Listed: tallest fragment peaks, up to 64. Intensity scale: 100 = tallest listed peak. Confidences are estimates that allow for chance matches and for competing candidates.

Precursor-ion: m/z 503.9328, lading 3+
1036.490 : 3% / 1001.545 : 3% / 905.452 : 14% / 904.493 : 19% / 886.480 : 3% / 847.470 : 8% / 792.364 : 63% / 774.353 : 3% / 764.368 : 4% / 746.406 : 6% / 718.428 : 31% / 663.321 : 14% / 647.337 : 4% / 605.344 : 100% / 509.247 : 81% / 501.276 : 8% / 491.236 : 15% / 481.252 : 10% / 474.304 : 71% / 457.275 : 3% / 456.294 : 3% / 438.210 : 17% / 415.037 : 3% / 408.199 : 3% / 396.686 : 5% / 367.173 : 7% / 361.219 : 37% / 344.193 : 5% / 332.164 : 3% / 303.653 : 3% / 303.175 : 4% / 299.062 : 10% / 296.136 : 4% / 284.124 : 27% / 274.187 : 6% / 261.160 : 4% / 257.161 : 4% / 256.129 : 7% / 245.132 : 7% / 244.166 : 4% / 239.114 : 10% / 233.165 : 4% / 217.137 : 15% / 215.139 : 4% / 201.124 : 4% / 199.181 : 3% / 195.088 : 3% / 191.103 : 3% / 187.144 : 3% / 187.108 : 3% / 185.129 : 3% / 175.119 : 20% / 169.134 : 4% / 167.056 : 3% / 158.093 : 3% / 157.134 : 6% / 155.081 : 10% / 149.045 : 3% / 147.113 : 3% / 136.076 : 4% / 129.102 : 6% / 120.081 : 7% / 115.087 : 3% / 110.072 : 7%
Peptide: THGAAAPGEIMLSVR
ID confidence: almost certain
PTMs: none; Formula: C64H108N20O20S; Calculated mass: 1508.7769 Da; Precursor error: -0.2 ppm; Bonds covered: 13 of 14; Order not fixed by the main ion series: T1-H2
Annotation: {"immonium H": 110.07, "int(PG)": 155.08, "y1-NH3": 158.09, "y1": 175.12, "int(SV)": 187.11, "int(HG)": 195.09, "int(LS)": 201.12, "int(IM-CO)": 217.14, "b2": 239.11, "int(IM)": 245.13, "y2-NH3": 257.16, "y2": 274.19, "int(PGE)": 284.12, "b3": 296.14, "y5²⁺": 303.18, "b7²⁺": 303.65, "b8²⁺": 332.16, "y3-NH3": 344.19, "y3": 361.22, "b4": 367.17, "b9²⁺": 396.69, "b5": 438.21, "y4-H2O": 456.29, "y4-NH3": 457.28, "y4": 474.30, "a6": 481.25, "b6-H2O": 491.24, "y9²⁺": 501.28, "b6": 509.25, "y5": 605.34, "b8": 663.32, "y6": 718.43, "a9": 764.37, "b9-H2O": 774.35, "b9": 792.36, "y7": 847.47, "y8-H2O": 886.48, "y8": 904.49, "b10": 905.45, "y9": 1001.55, "b11": 1036.49}

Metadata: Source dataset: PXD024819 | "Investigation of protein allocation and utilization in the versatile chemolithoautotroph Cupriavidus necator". Organism of origin: Cupriavidus necator H16. Sample details: strain: H16 (DSM 428); genome: GCA_000009285.2; material: whole cells; setting: chemostat steady state; medium: minimal medium, ammonium limitation (fructose carbon source); dilution rate: 0.25 per hour. Cleaved with trypsin. Recorded with HCD fragmentation (instrument: Q Exactive HF).